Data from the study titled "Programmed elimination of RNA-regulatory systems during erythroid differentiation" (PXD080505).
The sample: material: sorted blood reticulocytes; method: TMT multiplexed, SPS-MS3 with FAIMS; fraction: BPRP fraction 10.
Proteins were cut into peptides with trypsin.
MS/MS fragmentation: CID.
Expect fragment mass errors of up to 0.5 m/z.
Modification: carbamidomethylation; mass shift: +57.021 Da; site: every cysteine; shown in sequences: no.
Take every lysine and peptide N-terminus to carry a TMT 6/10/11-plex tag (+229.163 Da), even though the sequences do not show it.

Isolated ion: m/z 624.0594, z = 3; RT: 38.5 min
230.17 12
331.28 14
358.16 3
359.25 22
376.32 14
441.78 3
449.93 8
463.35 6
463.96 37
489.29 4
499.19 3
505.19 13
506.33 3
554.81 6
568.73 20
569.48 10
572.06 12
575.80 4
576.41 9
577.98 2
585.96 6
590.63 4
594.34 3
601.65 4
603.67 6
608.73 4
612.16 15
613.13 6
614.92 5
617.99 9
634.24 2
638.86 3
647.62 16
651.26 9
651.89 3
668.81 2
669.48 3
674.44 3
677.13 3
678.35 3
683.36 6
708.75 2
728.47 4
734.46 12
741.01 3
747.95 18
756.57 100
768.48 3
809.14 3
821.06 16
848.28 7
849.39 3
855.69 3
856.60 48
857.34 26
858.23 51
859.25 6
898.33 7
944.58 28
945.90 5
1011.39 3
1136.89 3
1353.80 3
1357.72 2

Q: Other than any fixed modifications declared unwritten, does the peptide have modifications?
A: None.

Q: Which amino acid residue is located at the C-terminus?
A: Lysine (K)

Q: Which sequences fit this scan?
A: EPLKPLSAAEK
Certainty: 0.99

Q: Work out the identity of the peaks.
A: 331.28 -> a1; 359.25 -> b1; 376.32 -> y1; 463.96 -> b4^2+; 568.73 -> b6^2+; 569.48 -> b3; 576.41 -> y3; 647.62 -> y4 or b8^2+; 651.26 -> y8^2+; 674.44 -> b9-18^2+; 734.46 -> y5; 747.95 -> b10^2+; 756.57 -> y10^2+; 944.58 -> y7; 1136.89 -> b6